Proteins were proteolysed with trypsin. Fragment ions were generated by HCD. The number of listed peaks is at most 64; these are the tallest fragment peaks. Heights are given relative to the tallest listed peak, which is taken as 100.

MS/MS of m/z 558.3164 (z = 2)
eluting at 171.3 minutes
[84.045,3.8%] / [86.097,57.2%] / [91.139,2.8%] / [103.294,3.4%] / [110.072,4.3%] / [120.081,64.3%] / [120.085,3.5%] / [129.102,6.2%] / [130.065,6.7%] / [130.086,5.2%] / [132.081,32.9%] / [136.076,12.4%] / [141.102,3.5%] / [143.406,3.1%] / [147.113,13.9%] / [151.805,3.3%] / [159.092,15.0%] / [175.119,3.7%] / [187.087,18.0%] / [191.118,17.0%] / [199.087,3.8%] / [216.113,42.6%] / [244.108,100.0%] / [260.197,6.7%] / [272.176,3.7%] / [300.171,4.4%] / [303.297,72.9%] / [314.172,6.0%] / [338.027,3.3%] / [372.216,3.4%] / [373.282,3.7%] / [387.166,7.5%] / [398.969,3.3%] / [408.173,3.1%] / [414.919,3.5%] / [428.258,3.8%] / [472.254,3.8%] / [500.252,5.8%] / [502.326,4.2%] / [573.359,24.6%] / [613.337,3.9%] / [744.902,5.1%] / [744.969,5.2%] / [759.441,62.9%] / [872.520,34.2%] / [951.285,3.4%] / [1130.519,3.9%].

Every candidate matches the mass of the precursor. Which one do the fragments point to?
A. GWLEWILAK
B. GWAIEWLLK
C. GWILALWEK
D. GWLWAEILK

Final answer: D, GWLWAEILK. Matching the b and y ions to the spectrum gives 4 for A, 5 for B, 4 for C and 8 for D.

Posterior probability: 0.99
Fragment annotation: 147.113 is y1, 260.197 is y2, 373.282 is y3, 502.326 is y4, 573.359 is y5, 759.441 is y6, 872.520 is y7, 244.108 is b2, 129.102 is y1-H2O, 130.086 is y1-NH3, 428.258 is y7-NH3^2, 216.113 is a2, 272.176 is internal WL-CO, 300.171 is internal WL, 314.172 is internal AEI, 387.166 is internal WAE, 500.252 is internal LWAE, 84.045 is E-H2O immonium, 86.097 is L/I immonium, 159.092 is W immonium